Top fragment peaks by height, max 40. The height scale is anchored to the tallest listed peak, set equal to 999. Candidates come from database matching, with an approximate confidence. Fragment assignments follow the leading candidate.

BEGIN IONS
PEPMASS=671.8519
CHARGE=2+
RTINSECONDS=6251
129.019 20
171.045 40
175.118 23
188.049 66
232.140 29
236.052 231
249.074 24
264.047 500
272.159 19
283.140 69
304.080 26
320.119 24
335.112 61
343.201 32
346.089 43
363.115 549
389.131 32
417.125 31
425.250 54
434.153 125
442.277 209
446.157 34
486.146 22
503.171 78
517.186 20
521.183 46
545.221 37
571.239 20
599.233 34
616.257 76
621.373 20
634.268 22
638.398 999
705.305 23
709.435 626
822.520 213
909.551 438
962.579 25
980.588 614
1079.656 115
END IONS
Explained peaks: 175.118 y1 | 232.140 y2 | 442.277 y4 | 638.398 y6 | 709.435 y7 | 822.520 y8 | 909.551 y9 | 980.588 y10 | 1079.656 y11 | 264.047 b2 | 363.115 b3 | 434.153 b4 | 521.183 b5 | 634.268 b6 | 705.305 b7 | 425.250 y4-NH3 | 621.373 y6-NH3 | 962.579 y10-H2O | 346.089 b3-NH3 | 417.125 b4-NH3 | 503.171 b5-H2O | 616.257 b6-H2O | 236.052 a2 | 249.074 internal C(mmts)V | 272.159 internal ASL
Assignment: NC(mmts)VASLAPVPLGR [secure]
Calculated monoisotopic mass: 1341.6897 Da | Error: -0.3 ppm | Backbone bonds with an ion: 9 of 12 | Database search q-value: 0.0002 | Protein match: GLOBIN domain-containing protein (HPBE_LOCUS22110, A0A183GHQ6) | Position in protein: 7-19 | Taxon: Heligmosomoides polygyrus | Precursor neutral mass: 1341.689 Da

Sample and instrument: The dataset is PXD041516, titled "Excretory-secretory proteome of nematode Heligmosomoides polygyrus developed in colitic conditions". Origin (species): Heligmosomoides polygyrus bakeri. Recorded for this sample: material: excretory-secretory products; time: L4 stage (6 days post infection). Peptides were produced with trypsin as the protease. The peptides were measured on LTQ Orbitrap Elite.